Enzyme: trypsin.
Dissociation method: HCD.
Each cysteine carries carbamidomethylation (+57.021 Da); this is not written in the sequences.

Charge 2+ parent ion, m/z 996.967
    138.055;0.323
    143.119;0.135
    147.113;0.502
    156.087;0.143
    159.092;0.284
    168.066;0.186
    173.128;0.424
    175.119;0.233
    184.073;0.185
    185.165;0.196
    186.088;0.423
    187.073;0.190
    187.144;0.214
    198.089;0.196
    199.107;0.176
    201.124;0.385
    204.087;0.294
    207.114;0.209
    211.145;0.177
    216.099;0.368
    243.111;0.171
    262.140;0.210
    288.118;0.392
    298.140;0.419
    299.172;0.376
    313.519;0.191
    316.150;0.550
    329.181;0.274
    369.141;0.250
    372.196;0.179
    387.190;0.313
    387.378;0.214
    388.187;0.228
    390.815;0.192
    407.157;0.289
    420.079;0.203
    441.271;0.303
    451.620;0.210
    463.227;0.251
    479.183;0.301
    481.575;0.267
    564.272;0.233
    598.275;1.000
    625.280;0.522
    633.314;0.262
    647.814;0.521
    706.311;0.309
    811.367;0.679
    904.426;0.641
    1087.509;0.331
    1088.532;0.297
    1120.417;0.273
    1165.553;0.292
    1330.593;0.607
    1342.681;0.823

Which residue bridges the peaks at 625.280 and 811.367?
Difference 186.087, in line with tryptophan (W) (residue mass 186.079).

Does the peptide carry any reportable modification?
No modifications to list.

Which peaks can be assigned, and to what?
y1 147.113
y2 262.140
y5 625.280
y6 811.367
y8 1087.509
y10 1330.593
b2 201.124
b3 316.150
b4 387.190
b3-H2O 298.140
b10-NH3 1165.553
a2 173.128
internal-TDA 288.118
internal-DQY 407.157
imm W 159.092

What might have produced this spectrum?
VTDAYLDQYLWYEADK - 99%

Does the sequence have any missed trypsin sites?
No.